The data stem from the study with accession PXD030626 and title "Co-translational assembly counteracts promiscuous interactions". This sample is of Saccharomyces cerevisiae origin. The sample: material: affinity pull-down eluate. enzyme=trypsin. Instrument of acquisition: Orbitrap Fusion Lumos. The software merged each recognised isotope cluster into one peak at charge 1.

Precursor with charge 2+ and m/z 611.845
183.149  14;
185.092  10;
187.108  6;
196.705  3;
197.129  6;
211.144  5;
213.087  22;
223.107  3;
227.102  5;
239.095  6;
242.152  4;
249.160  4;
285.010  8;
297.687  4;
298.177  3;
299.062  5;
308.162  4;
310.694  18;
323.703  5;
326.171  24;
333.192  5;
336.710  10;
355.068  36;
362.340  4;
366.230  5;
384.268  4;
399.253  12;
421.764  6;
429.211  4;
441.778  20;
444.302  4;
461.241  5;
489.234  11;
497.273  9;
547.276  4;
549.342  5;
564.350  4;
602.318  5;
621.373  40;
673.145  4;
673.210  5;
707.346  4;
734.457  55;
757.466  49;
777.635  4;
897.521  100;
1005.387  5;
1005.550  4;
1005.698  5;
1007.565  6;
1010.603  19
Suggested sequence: DPIYLGYLLR
Confidence in the match: 99%
Formula: C59H91N13O15
Intensity explained: 53%
Bond coverage: 5 of 9
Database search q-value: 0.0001
Organism: Saccharomyces cerevisiae
Measured neutral mass: 1221.675 Da
Residues the ladder does not order: D1-P2, Y7-R10
Marked peaks: {"y4": 564.350, "y5 +G": 621.373, "y6 +L": 734.457, "y7 +Y": 897.521, "y8 +I": 1010.603, "b2 +DP": 213.087, "b3 +I": 326.171, "b4 +Y": 489.234, "b5 +L": 602.318, "b3-H2O": 308.162, "a2": 185.092, "a3": 298.177, "a4": 461.241, "PI-CO internal": 183.149, "PI internal": 211.144}